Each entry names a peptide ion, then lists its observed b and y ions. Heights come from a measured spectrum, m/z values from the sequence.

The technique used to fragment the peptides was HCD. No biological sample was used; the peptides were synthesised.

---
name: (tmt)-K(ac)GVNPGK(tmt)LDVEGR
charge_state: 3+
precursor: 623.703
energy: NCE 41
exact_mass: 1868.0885
msms:
  175.119: 330  # y1
  200.642: 20  # b1²⁺
  232.140: 949  # y2
  361.183: 70  # y3
  384.234: 20  # b5²⁺
  400.276: 470  # b1
  457.297: 400  # b2
  460.251: 999  # y4
  523.314: 30  # y7²⁺
  556.366: 330  # b3
  575.278: 120  # y5
  591.374: 170  # b7²⁺
  600.351: 270  # y9²⁺
  647.916: 60  # b8²⁺
  657.372: 100  # y10²⁺
  670.409: 629  # b4
  688.362: 110  # y6
  705.429: 529  # b9²⁺
  735.417: 150  # y12²⁺
  754.964: 30  # b10²⁺
  767.461: 30  # b5
  819.485: 80  # b11²⁺
  824.483: 60  # b6
  847.996: 90  # b12²⁺
  1102.642: 40  # y8
  1199.695: 110  # y9
  1313.737: 90  # y10
  1469.827: 40  # y12

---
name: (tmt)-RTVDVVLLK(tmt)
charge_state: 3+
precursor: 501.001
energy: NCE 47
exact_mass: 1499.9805
msms:
  193.639: 40  # b1²⁺
  244.163: 70  # b2²⁺
  293.697: 30  # b3²⁺
  351.211: 999  # b4²⁺
  376.276: 260  # y1
  386.271: 20  # b1
  400.745: 70  # b5²⁺
  450.279: 40  # b6²⁺
  489.360: 160  # y2
  586.387: 20  # b3
  602.444: 60  # y3
  701.414: 150  # b4
  800.483: 30  # b5
  899.551: 20  # b6

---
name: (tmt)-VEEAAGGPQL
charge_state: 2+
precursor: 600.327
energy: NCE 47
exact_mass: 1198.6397
msms:
  132.102: 100  # y1
  260.160: 40  # y2
  329.239: 390  # b1
  357.213: 80  # y3
  458.281: 519  # b2
  587.324: 999  # b3
  658.361: 879  # b4
  729.398: 310  # b5
  786.419: 400  # b6
  843.441: 260  # b7

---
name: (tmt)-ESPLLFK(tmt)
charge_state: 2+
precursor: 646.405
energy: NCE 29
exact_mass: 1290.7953
msms:
  359.213: 669  # b1
  376.276: 410  # y1
  446.245: 819  # b2
  523.344: 450  # y2
  636.428: 210  # y3
  656.382: 110  # b4
  749.512: 90  # y4
  769.466: 370  # b5
  846.565: 999  # y5
  916.534: 300  # b6
  933.597: 719  # y6